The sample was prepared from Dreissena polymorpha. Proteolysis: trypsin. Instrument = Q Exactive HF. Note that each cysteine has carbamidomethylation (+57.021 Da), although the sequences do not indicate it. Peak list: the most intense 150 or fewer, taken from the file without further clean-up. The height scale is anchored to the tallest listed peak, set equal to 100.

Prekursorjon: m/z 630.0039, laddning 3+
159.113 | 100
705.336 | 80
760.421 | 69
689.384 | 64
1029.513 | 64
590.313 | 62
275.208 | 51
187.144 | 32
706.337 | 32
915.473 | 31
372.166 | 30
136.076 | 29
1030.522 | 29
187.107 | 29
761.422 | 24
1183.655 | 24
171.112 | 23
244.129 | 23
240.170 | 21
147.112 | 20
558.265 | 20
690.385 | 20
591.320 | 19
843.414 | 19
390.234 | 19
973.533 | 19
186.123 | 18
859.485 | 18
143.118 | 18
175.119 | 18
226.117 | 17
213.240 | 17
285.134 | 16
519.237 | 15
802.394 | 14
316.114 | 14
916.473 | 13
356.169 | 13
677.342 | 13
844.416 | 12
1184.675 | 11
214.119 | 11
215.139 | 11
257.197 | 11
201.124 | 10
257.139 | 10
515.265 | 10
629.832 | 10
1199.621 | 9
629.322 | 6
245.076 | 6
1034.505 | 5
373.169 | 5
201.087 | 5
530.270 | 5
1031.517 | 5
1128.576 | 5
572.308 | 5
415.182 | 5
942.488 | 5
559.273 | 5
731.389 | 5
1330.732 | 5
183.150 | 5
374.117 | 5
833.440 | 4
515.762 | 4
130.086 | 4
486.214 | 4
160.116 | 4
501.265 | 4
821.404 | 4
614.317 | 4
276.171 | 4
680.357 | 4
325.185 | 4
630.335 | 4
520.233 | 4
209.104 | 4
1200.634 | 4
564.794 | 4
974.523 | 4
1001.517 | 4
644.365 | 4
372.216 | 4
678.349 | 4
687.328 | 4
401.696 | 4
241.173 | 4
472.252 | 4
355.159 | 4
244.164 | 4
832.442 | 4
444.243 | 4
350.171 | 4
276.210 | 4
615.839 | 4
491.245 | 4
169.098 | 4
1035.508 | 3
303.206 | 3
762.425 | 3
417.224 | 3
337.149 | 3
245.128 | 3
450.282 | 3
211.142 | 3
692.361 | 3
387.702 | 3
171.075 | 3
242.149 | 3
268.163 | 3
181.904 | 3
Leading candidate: SVYAHFPINVAVAEDKK
Certainty: confident, 99%
Modified residues: none | Calculated mass: 1886.9890 Da | Explained intensity: 80% | Bonds covered: 13 of 16 | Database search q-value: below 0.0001
Annotation: y1 147.112, y2 275.208, y3 390.234, y5 590.313, y6 689.384, y7 760.421, y8 859.485, y9 973.533, y11 1183.655, y12 1330.732, b2 187.107, b3 350.171, b5 558.265, b6 705.336, b7 802.394, b7(2+) 401.696, b8 915.473, b9 1029.513, b9(2+) 515.265, b10 1128.576, b10(2+) 564.794, b11 1199.621, y1-NH3 130.086, y2-H2O 257.197, y4-H2O 501.265, y5-H2O 572.308, b2-H2O 169.098, b6-H2O 687.328, a2 159.113, a5 530.270, a6 677.342, a9 1001.517, internal VA-CO 143.118, internal VA 171.112, internal PI-CO 183.150, internal NV-CO 186.123, internal AE 201.087, internal AH 209.104, internal PI 211.142, internal NV 214.119, internal AVA 242.149, internal DK 244.129, internal ED 245.076, internal FP 245.128, internal HF-CO 257.139, internal HF 285.134, internal AED 316.114, internal PIN 325.185, internal EDK-H2O 355.159, internal AHF 356.169, internal YAH 372.166, internal EDK 373.169, internal VAED 415.182, internal FPIN 472.252, internal YAHF 519.237, imm Y 136.076, a2 13C 160.116, y2 13C 276.210, b9(2+) 13C 515.762, b5 13C 559.273, y5 13C 591.320, a6 13C 678.349, y6 13C 690.385, b6 13C 706.337, y7 13C 761.422, y7 13C2 762.425, b8 13C 916.473, b9 13C 1030.522, b9 13C2 1031.517, b11 13C 1200.634